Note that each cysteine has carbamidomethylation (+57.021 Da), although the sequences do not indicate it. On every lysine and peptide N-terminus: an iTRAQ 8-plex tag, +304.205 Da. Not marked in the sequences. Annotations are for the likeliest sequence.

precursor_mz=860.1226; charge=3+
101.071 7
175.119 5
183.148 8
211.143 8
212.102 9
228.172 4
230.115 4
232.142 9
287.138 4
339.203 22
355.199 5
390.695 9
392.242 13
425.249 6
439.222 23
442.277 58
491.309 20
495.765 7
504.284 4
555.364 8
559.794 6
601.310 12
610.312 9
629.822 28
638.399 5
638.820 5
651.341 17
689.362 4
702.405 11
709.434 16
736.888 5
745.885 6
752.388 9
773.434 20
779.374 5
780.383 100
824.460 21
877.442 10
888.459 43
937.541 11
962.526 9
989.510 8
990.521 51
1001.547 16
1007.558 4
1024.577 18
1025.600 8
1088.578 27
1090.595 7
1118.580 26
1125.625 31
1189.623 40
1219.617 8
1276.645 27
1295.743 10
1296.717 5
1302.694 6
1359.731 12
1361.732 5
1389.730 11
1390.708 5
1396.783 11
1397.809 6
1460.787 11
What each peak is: y1 +R (175.119), y2 +G (232.142), y4 +PI (442.277), y5 +I (555.364), y6 +M(+15.99) (702.405), y7 +A (773.434), y8 +D (888.459), y9 +I (1001.547), y10 +S (1088.578), y11 +T (1189.623), y12 +I (1302.694), y13 +G (1359.731), y14 +T (1460.787), b1 +S (392.242), b2 +V (491.309), b3 +C (651.341), b4 +E (780.383), b5 +P (877.442), b6 +L (990.521), b7 +Q (1118.580), b8 +T (1219.617), b9 +G (1276.645), b10 +I (1389.730), y4-17 (425.249), y6-64 (638.399), y7-64 (709.434), y8-64 (824.460), y9-64 (937.541), y10-64 (1024.577), y11-64 (1125.625), y14-64 (1396.783), a4 (752.388), a6 (962.526), a10 (1361.732), internal PL-28 (183.148), internal PL (211.143), internal QT-18 (212.102), internal QT (230.115), internal PLQ (339.203), imm(Q) (101.071)
Ranked matches:
#1 SVCEPLQTGITSIDAM(+15.99)IPIGR (0.99)
Mods: oxidation on M16
Elemental formula: C103[13C]7H188N29[15N]O36S2
Protein match: ATP synthase subunit alpha, chloroplastic (atpA, A0T0F1)
Residues: 142-162
Neutral mass: 2577.346 Da

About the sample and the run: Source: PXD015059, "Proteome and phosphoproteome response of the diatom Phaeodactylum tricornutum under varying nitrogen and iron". The origin of the sample is Phaeodactylum tricornutum. Sample details: material: cells. Proteins were cut into peptides with trypsin. Data were collected on LTQ Orbitrap Velos.